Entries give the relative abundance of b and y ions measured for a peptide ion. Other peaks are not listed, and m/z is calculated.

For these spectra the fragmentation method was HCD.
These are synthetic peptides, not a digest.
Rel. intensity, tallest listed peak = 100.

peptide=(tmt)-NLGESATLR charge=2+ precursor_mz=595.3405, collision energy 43
(175.12,100%) [y1] (288.20,12%) [y2] (344.21,64%) [b1] (389.25,5%) [y3] (457.30,25%) [b2] (460.29,5%) [y4] (514.32,24%) [b3] (547.32,32%) [y5]
(643.36,44%) [b4] (676.36,3%) [y6] (730.39,44%) [b5] (733.38,22%) [y7] (801.43,32%) [b6] (846.47,16%) [y8] (902.48,16%) [b7]

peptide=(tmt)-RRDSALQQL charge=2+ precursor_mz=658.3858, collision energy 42
(132.10,26%) [y1] (260.16,19%) [y2] (372.72,30%) [b4^2+] (386.27,25%) [b1] (408.24,24%) [b5^2+] (464.78,40%) [b6^2+] (528.81,100%) [b7^2+] (542.37,17%) [b2]
(592.84,32%) [b8^2+] (657.40,12%) [b3] (815.47,14%) [b5] (928.55,12%) [b6] (930.50,7%) [y8]

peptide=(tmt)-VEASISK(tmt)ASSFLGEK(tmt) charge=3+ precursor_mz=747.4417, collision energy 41
(329.24,57%) [b1] (376.28,75%) [y1] (458.28,73%) [b2] (505.32,23%) [y2] (529.32,40%) [b3] (562.34,100%) [y3] (587.37,38%) [b7^2+] (616.35,76%) [b4]
(622.88,27%) [b8^2+] (666.40,24%) [b9^2+] (675.42,53%) [y4] (709.92,21%) [b10^2+] (729.43,37%) [b5] (756.45,25%) [y10^2+] (783.45,34%) [b11^2+] (812.99,14%) [y11^2+]
(816.47,30%) [b6] (822.49,38%) [y5] (839.99,15%) [b12^2+] (856.50,22%) [y12^2+] (868.50,10%) [b13^2+] (892.02,28%) [y13^2+] (909.52,37%) [y6] (933.02,16%) [b14^2+]
(956.54,41%) [y14^2+] (996.56,52%) [y7] (1067.59,53%) [y8] (1173.72,8%) [b7] (1511.88,9%) [y10]

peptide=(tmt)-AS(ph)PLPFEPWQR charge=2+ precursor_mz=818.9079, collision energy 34
(175.12,33%) [y1] (301.21,36%) [b1] (303.18,5%) [y2] (468.21,28%) [b2] (586.31,100%) [y4] (678.34,19%) [b4] (715.35,5%) [y5] (959.47,44%) [y7]
(1051.51,12%) [b7] (1072.56,3%) [y8] (1169.61,96%) [y9]

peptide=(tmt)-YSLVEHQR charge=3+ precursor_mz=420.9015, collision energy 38
(175.12,48%) [y1] (220.62,30%) [y3^2+] (285.14,2%) [y4^2+] (303.18,41%) [y2] (334.68,4%) [y5^2+] (440.24,78%) [y3] (480.27,100%) [b2] (569.28,87%) [y4]
(593.35,49%) [b3] (668.35,23%) [y5] (692.42,10%) [b4] (781.43,3%) [y6] (821.46,5%) [b5]

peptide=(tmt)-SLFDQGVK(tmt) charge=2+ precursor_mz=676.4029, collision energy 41
(317.20,60%) [b1] (376.28,60%) [y1] (430.29,41%) [b2] (475.34,13%) [y2] (532.37,33%) [y3] (577.35,21%) [b3] (660.42,48%) [y4] (692.38,100%) [b4]
(775.45,22%) [y5] (820.44,21%) [b5] (877.46,34%) [b6] (922.52,19%) [y6] (976.53,14%) [b7] (1035.60,9%) [y7]

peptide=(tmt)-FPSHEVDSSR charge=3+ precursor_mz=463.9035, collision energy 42
(175.12,33%) [y1] (262.15,5%) [y2] (349.18,70%) [y3] (349.69,13%) [b4^2+] (377.24,100%) [b1] (414.22,9%) [b5^2+] (415.19,4%) [y7^2+] (458.71,1%) [y8^2+]
(464.21,26%) [y4] (474.29,15%) [b2] (521.26,1%) [b7^2+] (561.32,95%) [b3] (563.28,32%) [y5] (692.32,26%) [y6] (698.38,3%) [b4] (829.38,3%) [y7]
(916.41,2%) [y8]

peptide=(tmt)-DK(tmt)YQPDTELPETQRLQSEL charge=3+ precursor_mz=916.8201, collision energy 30
(345.20,10%) [b1] (348.18,1%) [y3] (351.73,4%) [b2^2+] (433.26,8%) [b3^2+] (497.29,68%) [b4^2+] (545.82,3%) [b5^2+] (600.81,15%) [y10^2+] (603.33,85%) [b6^2+]
(653.86,17%) [b7^2+] (657.36,3%) [y11^2+] (702.46,1%) [b2] (718.38,100%) [b8^2+] (745.42,3%) [y6] (774.92,68%) [b9^2+] (865.52,3%) [b3] (878.44,3%) [y15^2+]
(887.97,4%) [b11^2+] (938.49,1%) [b12^2+] (974.53,8%) [y8] (993.58,10%) [b4] (1103.57,4%) [y9] (1137.11,1%) [b15^2+] (1200.62,51%) [y10] (1201.14,3%) [b16^2+]
(1202.63,7%) [y18^2+] (1205.66,3%) [b6] (1313.71,7%) [y11] (1435.75,3%) [b8] (1442.75,3%) [y12] (1543.80,10%) [y13] (1548.83,3%) [b9] (1755.88,4%) [y15]

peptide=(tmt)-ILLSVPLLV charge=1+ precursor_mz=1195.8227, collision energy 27
(343.25,6%) [b1] (441.31,8%) [y4] (456.34,9%) [b2] (540.38,2%) [y5] (569.42,18%) [b3] (656.45,36%) [b4] (755.52,100%) [b5] (852.58,2%) [b6]
(965.66,11%) [b7] (1078.74,14%) [b8]